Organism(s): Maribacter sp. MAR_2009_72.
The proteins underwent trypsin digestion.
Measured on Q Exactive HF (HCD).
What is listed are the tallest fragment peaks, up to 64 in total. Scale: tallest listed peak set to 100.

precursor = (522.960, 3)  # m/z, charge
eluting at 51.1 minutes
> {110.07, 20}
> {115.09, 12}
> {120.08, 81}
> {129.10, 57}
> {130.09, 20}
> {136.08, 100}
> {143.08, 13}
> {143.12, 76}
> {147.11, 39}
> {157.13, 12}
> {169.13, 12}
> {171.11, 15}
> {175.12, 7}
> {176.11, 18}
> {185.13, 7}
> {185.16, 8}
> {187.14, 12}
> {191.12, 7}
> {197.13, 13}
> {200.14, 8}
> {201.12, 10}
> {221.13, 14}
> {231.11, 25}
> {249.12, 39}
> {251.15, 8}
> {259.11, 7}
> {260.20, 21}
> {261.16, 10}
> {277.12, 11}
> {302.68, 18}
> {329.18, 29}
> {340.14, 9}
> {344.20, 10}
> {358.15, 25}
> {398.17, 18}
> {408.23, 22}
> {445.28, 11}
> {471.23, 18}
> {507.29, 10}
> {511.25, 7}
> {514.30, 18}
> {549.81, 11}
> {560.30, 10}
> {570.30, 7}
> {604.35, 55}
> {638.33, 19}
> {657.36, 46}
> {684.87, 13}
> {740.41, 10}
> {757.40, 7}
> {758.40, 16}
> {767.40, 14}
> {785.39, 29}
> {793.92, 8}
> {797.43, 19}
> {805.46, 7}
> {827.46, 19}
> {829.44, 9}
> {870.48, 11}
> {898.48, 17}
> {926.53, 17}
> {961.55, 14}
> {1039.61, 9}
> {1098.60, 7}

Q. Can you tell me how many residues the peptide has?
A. Its length is 15 residues.

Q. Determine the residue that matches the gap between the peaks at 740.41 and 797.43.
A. The distance between the peaks is 57.02, which fits the residue mass of glycine (G), 57.02.

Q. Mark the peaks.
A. 136.08 [Y immonium], 143.12 [a2], 129.10 [y1-H2O], 657.36 [y6], 147.11 [y1], 329.18 [y6^2], 358.15 [int GYH], 260.20 [y2], 110.07 [H immonium], 130.09 [y1-NH3], 827.46 [y8], 797.43 [b8], 471.23 [int IGYH], 398.17 [int PDNA], 926.53 [y9], 171.11 [b2], 445.28 [y4], 740.41 [b7], 560.30 [y5], 1039.61 [y10], 200.14 [a3], 511.25 [int PDNAI]

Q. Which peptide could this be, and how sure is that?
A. GIGYHLVGLPDNAIK
Certainty: 0.99
Other candidates: -
Probable co-eluting peptide: FTIAAAFGNVHGVYKPGNVK (4+, m/z 523.29): 249.12 [b2], 514.30 [y5], 805.46 [y7], 961.55 [y9], 1098.60 [y10]